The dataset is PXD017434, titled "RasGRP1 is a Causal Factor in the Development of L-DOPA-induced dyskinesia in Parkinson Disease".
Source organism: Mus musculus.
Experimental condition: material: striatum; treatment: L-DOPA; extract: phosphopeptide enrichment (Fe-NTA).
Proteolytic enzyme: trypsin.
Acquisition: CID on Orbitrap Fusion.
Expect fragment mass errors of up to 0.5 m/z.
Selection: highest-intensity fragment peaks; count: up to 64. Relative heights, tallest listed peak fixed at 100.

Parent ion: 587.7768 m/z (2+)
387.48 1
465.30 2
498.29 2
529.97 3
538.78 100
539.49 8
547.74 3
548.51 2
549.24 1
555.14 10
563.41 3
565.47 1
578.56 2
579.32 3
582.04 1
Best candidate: [+229.1629]-QAS[+79.9663]FQER
Match confidence: 0.60
Lower-ranked matches: none of these - 0.40
Precursor neutral mass: 1173.539 Da
Fragment ions:
  498.29 b3-H3PO4
  538.78 precursor-H3PO4^2+